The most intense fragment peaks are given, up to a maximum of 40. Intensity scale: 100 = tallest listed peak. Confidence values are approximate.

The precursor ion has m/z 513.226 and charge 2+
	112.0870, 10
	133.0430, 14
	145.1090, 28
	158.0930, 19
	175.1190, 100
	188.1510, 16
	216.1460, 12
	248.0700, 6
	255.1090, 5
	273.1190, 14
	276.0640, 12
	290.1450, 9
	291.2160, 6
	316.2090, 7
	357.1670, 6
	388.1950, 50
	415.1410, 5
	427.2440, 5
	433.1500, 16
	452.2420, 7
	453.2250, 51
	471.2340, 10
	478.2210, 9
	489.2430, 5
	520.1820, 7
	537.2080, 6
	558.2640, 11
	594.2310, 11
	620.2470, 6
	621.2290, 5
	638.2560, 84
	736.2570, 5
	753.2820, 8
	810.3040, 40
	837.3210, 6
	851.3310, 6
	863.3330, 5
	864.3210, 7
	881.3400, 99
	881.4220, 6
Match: [iTRAQ4plex]-AGDTSC[Carbamidomethyl]DR 99%
Mods: an iTRAQ 4-plex tag on the N-terminus and carbamidomethylation on C6
Molecular formula: C35[13C]3H64N13[15N]O17S
Monoisotopic mass: 1024.4366 Da
Intensity explained: 68%
Bond coverage: 6 of 7
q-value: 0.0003
From protein: Golgi-associated RAB2B interactor protein 3 (Garin3, Q5STT6)
Location: 611-618
Observed mass: 1024.437 Da
Residues whose order the peaks leave open: S5-C6
Explained peaks:
- 112.0870: R-NH3 immonium
- 133.0430: C(cam) immonium
- 145.1090: cleaved tag
- 158.0930: y1-NH3
- 175.1190: y1
- 188.1510: a1
- 216.1460: b1
- 248.0700: internal SC[Carbamidomethyl]
- 273.1190: y2-NH3
- 276.0640: internal C[Carbamidomethyl]D
- 290.1450: y2
- 388.1950: b3
- 433.1500: y3-NH3
- 471.2340: b4-H2O
- 489.2430: b4
- 520.1820: y4-NH3
- 537.2080: y4
- 558.2640: b5-H2O
- 620.2470: y5-H2O
- 621.2290: y5-NH3
- 638.2560: y5
- 736.2570: y6-NH3
- 753.2820: y6
- 810.3040: y7
- 851.3310: b7

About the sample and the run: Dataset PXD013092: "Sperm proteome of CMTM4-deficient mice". Species: Mus musculus. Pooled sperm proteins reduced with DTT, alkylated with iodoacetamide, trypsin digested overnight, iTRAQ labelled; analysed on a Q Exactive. Protein digestion was performed with trypsin. These spectra were measured on Q Exactive.